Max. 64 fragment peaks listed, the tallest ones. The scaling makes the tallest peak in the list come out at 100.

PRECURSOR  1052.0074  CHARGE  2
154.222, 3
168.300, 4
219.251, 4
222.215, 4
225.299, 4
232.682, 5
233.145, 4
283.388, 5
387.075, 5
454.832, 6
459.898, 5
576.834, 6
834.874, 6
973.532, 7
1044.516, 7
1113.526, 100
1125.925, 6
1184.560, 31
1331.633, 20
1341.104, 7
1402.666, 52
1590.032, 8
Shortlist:
#1 VGSTDAGIAFAPVYSMGTSSGK, uncertain, 60%
Precursor neutral mass: 2102.000 Da
Ions assigned: 1113.526: y11; 1184.560: y12; 1331.633: y13; 1402.666: y14

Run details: The analysed material came from Mus musculus. Recorded for this sample: material: RNA pull-down eluate from differentiated neuronal cell lysate; extract: desthiobiotinylated RNA affinity purification. Proteolysis was carried out with trypsin. Data were collected on Q Exactive HF. These are deconvoluted peaks, so an ion of higher charge, the precursor included, can appear at its 1+ m/z.